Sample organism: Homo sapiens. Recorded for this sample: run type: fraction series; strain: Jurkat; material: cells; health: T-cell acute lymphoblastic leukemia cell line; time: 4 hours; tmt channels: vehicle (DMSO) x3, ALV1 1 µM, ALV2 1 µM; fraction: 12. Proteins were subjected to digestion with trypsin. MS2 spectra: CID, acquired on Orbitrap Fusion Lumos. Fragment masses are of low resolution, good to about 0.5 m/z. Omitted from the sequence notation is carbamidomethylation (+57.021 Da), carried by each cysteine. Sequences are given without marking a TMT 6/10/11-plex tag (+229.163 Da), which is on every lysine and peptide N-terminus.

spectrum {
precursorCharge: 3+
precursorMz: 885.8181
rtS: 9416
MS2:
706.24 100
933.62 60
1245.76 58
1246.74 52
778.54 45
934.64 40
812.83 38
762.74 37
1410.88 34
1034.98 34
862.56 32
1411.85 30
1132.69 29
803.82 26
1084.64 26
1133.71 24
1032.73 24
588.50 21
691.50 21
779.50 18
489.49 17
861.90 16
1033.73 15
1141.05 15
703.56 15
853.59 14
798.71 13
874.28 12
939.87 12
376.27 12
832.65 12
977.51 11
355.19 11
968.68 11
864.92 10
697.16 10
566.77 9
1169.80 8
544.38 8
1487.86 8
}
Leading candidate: SNIFSPQELPGSHVTEDVLK
Estimated confidence: 99%
Elemental formula: C113[13C]8H193N27[15N]2O37 | Theoretical neutral mass: 2654.4321 Da | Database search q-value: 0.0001 | Taxon: Homo sapiens | Observed mass: 2654.432 Da | Stretches of unproven order: S1-I3, P6-E8, P10-S12
Peak labels: 376.27 y1 +K, 489.49 y2 +L, 588.50 y3 +V, 703.56 y4 +D, 832.65 y5 +E, 933.62 y6 +T, 1032.73 y7 +V, 1169.80 y8 +H, 1410.88 y11 +PGS, 706.24 y11^2, 762.74 y12^2 +L, 939.87 y15^2 +PQE, 544.38 b3 +SNI, 691.50 b4 +F, 778.54 b5 +S, 1132.69 b8 +PQE, 1245.76 b9 +L, 812.83 b13^2, 861.90 b14^2 +V, 1034.98 b17^2 +TED, 1141.05 b19^2 +VL, 697.16 y11-H2O^2, 779.50 b5 iso1, 934.64 y6 iso1, 1033.73 y7 iso1, 1133.71 b8 iso1, 1246.74 b9 iso1, 1411.85 y11 iso1